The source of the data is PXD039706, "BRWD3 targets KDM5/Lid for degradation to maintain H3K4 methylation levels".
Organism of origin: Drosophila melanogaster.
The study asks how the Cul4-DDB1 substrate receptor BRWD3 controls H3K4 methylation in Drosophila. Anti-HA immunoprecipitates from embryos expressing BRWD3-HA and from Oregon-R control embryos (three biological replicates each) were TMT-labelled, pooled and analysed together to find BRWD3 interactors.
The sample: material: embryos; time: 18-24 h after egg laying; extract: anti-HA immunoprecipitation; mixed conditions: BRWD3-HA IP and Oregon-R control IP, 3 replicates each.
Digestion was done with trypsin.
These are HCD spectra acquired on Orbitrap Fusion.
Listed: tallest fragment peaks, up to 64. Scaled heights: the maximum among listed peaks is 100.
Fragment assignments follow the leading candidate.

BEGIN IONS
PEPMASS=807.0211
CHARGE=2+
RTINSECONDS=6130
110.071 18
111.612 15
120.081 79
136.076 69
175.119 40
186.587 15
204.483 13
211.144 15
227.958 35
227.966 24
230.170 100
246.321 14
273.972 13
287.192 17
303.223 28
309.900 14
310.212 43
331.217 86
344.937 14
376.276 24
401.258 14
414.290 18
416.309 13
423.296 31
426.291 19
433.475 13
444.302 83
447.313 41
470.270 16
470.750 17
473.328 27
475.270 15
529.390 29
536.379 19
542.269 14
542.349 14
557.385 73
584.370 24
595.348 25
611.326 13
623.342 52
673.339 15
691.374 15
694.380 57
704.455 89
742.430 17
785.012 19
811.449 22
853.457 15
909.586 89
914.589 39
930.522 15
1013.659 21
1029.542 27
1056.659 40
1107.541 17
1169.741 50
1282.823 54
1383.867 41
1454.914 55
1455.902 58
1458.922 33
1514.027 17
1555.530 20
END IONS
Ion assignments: 120.081 = immonium F, 175.119 = y1, 211.144 = int. PL, 230.170 = tag ion, 303.223 = a1, 310.212 = int. PLV, 331.217 = b1, 416.309 = a2, 423.296 = int. PLVI, 426.291 = b2-H2O, 444.302 = b2, 470.270 = y4-NH3, 529.390 = a3, 536.379 = int. PLVIL, 557.385 = b3, 704.455 = b4, 909.586 = y8, 914.589 = b6, 1013.659 = b7, 1056.659 = y9, 1169.741 = y10, 1282.823 = y11
Top hit: (tmt)-TIIFPLVILAQR
P(correct): 0.99
Mods: a TMT 6/10/11-plex tag on the N-terminus
Elemental formula: C75[13C]4H134N17[15N]O17
Calculated monoisotopic mass: 1612.0279 Da
Explained intensity: 51%
Cleavages seen: 7 of 11
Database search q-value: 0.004
Protein's organism: Drosophila melanogaster
Observed mass: 1612.028 Da
Residues the ladder does not order: P5-L6, I8-Q11